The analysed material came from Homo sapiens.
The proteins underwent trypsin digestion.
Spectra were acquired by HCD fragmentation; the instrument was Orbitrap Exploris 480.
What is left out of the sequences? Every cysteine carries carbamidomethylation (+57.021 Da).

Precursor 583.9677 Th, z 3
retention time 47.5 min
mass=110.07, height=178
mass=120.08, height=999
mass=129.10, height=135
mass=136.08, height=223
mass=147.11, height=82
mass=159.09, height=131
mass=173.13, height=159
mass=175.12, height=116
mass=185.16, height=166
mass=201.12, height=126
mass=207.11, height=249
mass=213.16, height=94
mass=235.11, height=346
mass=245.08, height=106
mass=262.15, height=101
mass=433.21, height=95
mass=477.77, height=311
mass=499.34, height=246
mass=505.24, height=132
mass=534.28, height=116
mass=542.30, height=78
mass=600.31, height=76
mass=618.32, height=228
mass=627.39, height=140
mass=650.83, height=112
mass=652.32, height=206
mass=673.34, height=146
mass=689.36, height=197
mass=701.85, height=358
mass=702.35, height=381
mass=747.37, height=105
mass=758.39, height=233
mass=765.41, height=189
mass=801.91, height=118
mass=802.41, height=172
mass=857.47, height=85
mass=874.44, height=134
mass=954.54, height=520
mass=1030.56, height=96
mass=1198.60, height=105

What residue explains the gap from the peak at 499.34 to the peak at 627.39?
The gap equals 128.05 and corresponds to glutamine (Q), which has a residue mass of 128.06.

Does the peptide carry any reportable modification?
The answer is no.

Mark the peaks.
* 147.11 = y1 +K
* 499.34 = y4 +PVR
* 627.39 = y5 +Q
* 857.47 = y7 +TE
* 954.54 = y8 +P
* 477.77 = y8^2+
* 542.30 = y9^2+ +E
* 1198.60 = y10 +D
* 673.34 = y11^2+ +F
* 701.85 = y12^2+ +G
* 758.39 = y13^2+ +L
* 801.91 = y14^2+ +S
* 235.11 = b2 +FS
* 129.10 = y1-H2O
* 534.28 = b5-H2O
* 207.11 = a2
* 173.13 = int SL-CO
* 201.12 = int SL
* 245.08 = int DE
* 433.21 = int LGFD
* 120.08 = immonium F
* 702.35 = y12^2+ 13C
* 802.41 = y14^2+ 13C

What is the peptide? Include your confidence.
FSLGFDEPTEQPVRK
Certainty: very high

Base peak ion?
The identity of the m/z 120.08 peak is immonium F: the immonium ion of phenylalanine.

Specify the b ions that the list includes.
b2.